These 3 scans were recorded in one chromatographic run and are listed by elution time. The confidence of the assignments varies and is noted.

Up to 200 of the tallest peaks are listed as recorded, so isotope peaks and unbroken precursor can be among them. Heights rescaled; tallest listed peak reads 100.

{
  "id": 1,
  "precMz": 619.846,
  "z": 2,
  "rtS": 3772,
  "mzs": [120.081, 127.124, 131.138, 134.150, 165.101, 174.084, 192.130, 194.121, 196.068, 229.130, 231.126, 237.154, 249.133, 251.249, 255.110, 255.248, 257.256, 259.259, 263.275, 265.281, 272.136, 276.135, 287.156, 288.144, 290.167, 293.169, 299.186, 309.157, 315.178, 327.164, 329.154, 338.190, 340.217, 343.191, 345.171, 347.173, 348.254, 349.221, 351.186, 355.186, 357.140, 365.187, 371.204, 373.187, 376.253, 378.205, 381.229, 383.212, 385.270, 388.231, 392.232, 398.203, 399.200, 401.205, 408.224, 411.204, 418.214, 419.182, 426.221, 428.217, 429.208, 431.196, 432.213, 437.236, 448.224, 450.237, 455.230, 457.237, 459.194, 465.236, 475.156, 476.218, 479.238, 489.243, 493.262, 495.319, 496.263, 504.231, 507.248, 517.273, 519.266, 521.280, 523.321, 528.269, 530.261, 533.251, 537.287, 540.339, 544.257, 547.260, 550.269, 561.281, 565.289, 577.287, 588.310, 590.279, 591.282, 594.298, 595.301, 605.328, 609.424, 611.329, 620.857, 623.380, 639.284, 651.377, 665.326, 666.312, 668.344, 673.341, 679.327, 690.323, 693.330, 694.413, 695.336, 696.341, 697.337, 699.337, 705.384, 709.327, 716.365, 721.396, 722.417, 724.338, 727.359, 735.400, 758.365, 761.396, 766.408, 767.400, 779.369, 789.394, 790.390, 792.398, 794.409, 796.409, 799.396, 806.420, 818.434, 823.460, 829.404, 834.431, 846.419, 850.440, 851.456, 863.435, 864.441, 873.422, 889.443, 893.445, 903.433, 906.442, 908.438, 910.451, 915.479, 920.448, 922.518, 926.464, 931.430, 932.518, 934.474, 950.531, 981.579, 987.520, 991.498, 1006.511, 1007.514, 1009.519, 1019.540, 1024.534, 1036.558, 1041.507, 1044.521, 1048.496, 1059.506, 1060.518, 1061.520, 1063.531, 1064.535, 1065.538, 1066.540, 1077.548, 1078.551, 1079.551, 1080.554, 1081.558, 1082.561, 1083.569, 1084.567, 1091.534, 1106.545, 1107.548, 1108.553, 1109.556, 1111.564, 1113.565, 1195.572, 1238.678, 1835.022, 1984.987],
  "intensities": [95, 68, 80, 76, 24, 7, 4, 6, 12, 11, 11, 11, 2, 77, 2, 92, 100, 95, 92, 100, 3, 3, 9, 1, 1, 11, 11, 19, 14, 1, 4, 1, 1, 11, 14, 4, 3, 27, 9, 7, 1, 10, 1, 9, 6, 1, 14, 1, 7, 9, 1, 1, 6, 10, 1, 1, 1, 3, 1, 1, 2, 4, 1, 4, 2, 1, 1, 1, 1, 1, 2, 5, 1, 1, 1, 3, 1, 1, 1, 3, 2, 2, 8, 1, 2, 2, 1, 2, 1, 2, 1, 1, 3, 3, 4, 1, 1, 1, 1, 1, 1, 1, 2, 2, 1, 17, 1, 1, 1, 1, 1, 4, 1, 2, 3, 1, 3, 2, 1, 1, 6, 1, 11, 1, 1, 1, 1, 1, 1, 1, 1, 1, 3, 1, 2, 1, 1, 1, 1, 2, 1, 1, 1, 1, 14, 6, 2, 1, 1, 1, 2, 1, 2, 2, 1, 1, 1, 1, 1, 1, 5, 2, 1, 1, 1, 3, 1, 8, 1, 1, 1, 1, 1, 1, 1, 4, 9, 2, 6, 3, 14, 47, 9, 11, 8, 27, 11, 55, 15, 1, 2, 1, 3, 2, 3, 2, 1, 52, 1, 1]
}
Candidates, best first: {"[+304.2071]-AFQAEVNR": "fairly confident"}
Marked peaks: 388.231 [y3]; 517.273 [y4]; 588.310 [y5]; 716.365 [y6]; 863.435 [y7]; 376.253 [b1]; 523.321 [b2]; 651.377 [b3]; 722.417 [b4]; 851.456 [b5]; 950.531 [b6]; 272.136 [y2-NH3]; 371.204 [y3-NH3]; 699.337 [y6-NH3]; 846.419 [y7-NH3]; 705.384 [b4-NH3]; 834.431 [b5-NH3]; 932.518 [b6-H2O]; 348.254 [a1]; 495.319 [a2]; 623.380 [a3]; 823.460 [a5]; 611.329 [prec-NH3^2]; 1238.678 [prec]; 120.081 [immonium F]; 127.124 [tag reporter]; 131.138 [tag reporter]; 134.150 [tag reporter]; 864.441 [y7 iso1]

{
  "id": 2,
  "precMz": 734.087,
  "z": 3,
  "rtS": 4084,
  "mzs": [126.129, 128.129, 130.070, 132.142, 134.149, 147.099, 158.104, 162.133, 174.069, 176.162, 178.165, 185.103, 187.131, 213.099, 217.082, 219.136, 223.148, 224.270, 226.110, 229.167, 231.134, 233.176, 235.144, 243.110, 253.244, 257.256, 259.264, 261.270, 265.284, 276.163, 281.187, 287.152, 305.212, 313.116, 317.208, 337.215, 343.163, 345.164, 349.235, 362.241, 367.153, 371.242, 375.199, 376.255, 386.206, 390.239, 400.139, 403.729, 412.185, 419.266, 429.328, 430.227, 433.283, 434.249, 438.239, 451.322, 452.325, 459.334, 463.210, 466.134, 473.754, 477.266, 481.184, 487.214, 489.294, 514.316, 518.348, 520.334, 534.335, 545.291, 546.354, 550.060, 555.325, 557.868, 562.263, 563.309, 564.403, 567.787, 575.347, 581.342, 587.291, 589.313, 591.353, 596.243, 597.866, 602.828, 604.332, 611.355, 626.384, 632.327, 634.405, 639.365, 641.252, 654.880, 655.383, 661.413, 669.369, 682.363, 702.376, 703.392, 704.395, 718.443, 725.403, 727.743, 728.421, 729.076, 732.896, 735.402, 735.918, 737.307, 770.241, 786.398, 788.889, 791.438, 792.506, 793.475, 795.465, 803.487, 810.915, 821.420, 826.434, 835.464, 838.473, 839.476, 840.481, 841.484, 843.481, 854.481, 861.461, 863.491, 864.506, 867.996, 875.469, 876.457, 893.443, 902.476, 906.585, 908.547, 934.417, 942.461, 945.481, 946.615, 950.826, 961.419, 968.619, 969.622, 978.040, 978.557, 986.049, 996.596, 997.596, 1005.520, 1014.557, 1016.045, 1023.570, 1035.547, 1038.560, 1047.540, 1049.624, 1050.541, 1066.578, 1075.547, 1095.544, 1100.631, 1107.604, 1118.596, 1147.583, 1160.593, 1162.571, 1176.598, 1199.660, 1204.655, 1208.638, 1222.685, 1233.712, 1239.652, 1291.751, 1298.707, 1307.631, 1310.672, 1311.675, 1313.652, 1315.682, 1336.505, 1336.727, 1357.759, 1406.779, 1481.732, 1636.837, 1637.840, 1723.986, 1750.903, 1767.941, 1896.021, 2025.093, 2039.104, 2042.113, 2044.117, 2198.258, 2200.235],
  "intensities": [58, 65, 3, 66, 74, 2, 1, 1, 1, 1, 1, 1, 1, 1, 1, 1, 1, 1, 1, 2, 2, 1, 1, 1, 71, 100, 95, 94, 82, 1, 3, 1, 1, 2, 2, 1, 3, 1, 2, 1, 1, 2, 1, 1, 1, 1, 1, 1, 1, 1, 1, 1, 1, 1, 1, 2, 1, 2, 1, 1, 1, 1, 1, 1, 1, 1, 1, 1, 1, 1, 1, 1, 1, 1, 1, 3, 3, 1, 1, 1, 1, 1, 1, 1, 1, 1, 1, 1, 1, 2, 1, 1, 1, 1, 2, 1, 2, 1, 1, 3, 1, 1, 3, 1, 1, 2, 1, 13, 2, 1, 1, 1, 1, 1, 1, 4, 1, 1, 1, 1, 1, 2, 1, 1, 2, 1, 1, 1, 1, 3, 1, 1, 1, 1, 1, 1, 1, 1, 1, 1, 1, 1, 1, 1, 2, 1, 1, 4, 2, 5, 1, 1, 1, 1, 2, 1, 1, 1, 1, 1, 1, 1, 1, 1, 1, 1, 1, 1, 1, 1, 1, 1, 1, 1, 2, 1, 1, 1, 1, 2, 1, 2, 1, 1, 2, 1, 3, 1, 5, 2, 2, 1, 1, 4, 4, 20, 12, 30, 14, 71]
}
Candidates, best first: {"[+304.2071]-GDSK[+304.2071]PENAGGDLK[+304.2071]": "leaning"}
Marked peaks: 451.322 [y1]; 564.403 [y2]; 793.475 [y5]; 864.506 [y6]; 978.557 [y7]; 1107.604 [y8]; 1204.655 [y9]; 602.828 [y9^2]; 1723.986 [y11]; 362.241 [b1]; 477.266 [b2]; 996.596 [b4]; 1222.685 [b6]; 1336.727 [b7]; 1636.837 [b11]; 875.469 [b12^2]; 661.413 [y3-H2O]; 718.443 [y4-H2O]; 545.291 [y8-H2O^2]; 728.421 [prec-NH3^3]; 2200.235 [prec]; 305.212 [cleaved tag]; 126.129 [tag reporter]; 128.129 [tag reporter]; 132.142 [tag reporter]; 134.149 [tag reporter]; 452.325 [y1 iso1]; 997.596 [b4 iso1]; 1637.840 [b11 iso1]

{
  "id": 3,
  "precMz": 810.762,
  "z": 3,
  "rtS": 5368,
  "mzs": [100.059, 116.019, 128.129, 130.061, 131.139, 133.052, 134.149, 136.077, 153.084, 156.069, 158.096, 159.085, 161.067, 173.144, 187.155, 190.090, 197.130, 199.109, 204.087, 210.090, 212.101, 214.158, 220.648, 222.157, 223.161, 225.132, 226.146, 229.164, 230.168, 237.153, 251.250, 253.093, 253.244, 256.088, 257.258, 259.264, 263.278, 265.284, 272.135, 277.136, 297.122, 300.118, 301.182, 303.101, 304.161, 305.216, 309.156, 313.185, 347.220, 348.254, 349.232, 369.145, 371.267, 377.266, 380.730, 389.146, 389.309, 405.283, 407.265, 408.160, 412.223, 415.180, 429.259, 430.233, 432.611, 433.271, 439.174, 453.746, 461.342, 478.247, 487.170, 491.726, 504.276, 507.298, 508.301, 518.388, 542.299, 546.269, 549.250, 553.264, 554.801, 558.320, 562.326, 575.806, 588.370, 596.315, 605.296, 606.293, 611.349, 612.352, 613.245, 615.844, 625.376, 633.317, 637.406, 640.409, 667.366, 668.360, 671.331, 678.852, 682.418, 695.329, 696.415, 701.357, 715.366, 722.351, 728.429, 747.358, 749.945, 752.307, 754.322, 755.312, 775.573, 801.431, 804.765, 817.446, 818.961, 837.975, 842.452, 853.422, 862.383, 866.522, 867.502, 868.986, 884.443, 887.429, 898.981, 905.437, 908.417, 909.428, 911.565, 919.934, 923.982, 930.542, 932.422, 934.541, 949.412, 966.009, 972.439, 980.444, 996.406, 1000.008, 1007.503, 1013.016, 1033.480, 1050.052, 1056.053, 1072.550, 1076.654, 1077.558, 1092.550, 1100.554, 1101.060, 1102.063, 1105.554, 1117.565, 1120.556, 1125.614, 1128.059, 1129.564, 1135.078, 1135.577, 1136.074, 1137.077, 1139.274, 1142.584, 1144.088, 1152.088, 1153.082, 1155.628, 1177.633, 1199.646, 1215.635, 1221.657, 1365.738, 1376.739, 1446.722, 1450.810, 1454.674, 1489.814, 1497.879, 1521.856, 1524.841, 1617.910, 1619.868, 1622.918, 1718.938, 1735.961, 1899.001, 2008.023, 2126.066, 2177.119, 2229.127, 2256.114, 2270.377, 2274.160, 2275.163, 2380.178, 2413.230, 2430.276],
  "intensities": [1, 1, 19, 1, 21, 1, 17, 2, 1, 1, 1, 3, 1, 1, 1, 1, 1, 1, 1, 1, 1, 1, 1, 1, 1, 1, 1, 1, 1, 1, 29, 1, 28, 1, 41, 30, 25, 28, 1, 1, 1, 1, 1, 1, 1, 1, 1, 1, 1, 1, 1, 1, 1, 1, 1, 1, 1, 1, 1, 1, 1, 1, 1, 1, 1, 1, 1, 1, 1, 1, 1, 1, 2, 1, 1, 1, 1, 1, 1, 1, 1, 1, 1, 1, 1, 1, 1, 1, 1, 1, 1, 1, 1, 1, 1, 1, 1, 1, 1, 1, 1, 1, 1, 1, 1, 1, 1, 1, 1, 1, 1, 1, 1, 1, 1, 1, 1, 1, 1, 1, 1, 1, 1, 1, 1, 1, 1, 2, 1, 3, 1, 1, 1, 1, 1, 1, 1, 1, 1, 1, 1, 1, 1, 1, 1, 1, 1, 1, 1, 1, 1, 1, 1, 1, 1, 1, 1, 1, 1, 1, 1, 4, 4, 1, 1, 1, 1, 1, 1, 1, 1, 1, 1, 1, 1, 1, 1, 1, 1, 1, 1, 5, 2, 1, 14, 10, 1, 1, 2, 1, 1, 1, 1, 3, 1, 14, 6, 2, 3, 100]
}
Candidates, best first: {"[+304.2071]-TC[+57.0215]EVDALK[+304.2071]GTNESLER": "fairly confident"}
Marked peaks: 304.161 [y2]; 504.276 [y4]; 633.317 [y5]; 747.358 [y6]; 905.437 [y8]; 1450.810 [y10]; 1521.856 [y11]; 1735.961 [y13]; 1013.016 [y15^2]; 695.329 [b3]; 909.428 [b5]; 842.452 [b10^2]; 887.429 [y8-H2O]; 1619.868 [y12-NH3]; 1718.938 [y13-NH3]; 923.982 [y14-H2O^2]; 2008.023 [y15-NH3]; 804.765 [prec-H2O^3]; 1215.635 [prec^2]; 2430.276 [prec]; 305.216 [cleaved tag]; 128.129 [tag reporter]; 131.139 [tag reporter]; 134.149 [tag reporter]

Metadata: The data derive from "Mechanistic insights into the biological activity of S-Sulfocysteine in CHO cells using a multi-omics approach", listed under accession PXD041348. Organism of origin: Cricetulus griseus. Recorded for this sample: run type: fraction series; strain: CHO-K1 GS; material: cells; extract: tryptic peptides, high pH reversed-phase fraction; fraction: fraction 2. Protease for the digest: trypsin. Instrument used: timsTOF Pro.